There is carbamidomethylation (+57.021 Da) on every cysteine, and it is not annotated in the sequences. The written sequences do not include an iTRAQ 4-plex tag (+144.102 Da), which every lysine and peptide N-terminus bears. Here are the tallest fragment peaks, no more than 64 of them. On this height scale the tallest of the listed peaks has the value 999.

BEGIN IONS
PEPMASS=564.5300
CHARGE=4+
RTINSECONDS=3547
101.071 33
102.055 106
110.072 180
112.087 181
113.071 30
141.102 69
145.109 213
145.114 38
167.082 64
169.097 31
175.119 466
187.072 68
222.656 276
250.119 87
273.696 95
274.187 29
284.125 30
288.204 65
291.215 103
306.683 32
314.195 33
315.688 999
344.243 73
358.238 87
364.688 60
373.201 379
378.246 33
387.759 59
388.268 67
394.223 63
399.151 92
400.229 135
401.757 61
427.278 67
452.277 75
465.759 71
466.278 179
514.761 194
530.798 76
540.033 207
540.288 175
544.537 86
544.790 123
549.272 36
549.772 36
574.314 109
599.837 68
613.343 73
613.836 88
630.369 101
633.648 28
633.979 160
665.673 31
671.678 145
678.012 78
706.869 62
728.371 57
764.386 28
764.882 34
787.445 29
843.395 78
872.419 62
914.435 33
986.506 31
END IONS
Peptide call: IGKQSEES[Phospho]PADDGELRR
Confidence in the match: 0.99
Other candidates: -
PTMs: phosphorylation on S8 | Calculated monoisotopic mass: 2254.0834 Da | Error: +3.3 ppm | Protein match: Transcriptional regulator ATRX (Atrx, Q61687) | Position in protein: 1283-1299 | Residues the ladder does not order: I1-Q4, P9-D11, G13-E14, L15-R16
Fragment assignments: Q immonium 101.071, E immonium 102.055, R-NH3 immonium 112.087, internal PA-CO 141.102, tag ion 145.109, internal PA 169.097, y(1) 175.119, internal AD 187.072, y(3)++ 222.656, internal PAD 284.125, y(5)-H2O++ 306.683, y(2)-NH3 314.195, y(5)++ 315.688, b(4)++ 358.238, y(6)-NH3++ 364.688, y(6)++ 373.201, internal PADD 399.151, b(5)++ 401.757, y(3)-NH3 427.278, b(6)++ 466.278, y(9)++ 514.761, b(7)++ 530.798, parent-H3PO4++++ 540.033, parent-H3PO4++++ iso1 540.288, y(10)-H3PO4++ 549.272, y(10)-H3PO4++ iso1 549.772, y(5)-NH3 613.343, b(9)-H3PO4++ 613.836, y(5) 630.369, b(11)-H3PO4++ 706.869, y(6)-NH3 728.371, b(12)-H3PO4++ 764.386, b(12)-H3PO4++ iso1 764.882, y(7)-NH3 843.395, y(8)-NH3 914.435

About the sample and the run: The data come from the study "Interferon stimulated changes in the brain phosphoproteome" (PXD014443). organism=Mus musculus. The sample: material: primary astrocytes; extract: singly phosphorylated peptides; fraction: 2. Protein digestion was performed with trypsin. Run on Q Exactive.